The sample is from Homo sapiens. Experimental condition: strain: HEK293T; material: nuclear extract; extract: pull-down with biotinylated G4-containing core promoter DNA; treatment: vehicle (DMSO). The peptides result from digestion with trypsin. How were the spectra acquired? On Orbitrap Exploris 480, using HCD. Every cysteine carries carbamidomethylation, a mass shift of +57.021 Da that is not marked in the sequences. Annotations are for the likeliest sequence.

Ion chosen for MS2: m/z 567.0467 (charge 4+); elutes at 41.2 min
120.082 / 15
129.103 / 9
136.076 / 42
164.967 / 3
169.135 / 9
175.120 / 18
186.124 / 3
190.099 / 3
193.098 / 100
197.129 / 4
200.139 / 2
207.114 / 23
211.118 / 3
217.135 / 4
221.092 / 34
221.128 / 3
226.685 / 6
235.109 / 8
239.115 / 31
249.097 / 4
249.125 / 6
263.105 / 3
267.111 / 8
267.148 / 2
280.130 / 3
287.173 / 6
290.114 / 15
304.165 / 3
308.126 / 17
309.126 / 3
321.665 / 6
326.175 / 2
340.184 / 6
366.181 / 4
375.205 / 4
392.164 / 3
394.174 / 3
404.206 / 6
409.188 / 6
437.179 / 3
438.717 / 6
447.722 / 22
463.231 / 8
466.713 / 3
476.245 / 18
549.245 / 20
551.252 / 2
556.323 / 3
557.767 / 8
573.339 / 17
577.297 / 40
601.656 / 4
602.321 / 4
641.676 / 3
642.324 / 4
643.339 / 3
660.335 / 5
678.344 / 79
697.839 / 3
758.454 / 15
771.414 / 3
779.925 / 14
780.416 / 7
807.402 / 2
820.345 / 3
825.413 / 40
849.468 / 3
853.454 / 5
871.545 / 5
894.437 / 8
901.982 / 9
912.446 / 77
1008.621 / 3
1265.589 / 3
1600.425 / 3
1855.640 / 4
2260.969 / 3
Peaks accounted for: 120.08 -> immonium F | 169.14 -> a2 | 175.12 -> y1 | 186.12 -> y3-H2O(2+) | 197.13 -> b2 | 287.17 -> y5(2+) | 326.18 -> b3 | 463.23 -> b4 | 573.34 -> y5 | 601.66 -> y17(3+) | 758.45 -> y7 | 771.41 -> y15-NH3(2+) | 779.93 -> y15(2+) | 853.45 -> y16(2+) | 871.55 -> y8 | 901.98 -> y17(2+)
Top hit: PVEHPFGGGNHQHIGKPSTIR
Reliability: fairly confident, 90%
PTMs: none
Theoretical neutral mass: 2264.1563 Da
Error: +0.6 ppm
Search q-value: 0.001
Protein's organism: Homo sapiens
Stretches of unproven order: P1-V2, G7-H13, G15-K16, P17-I20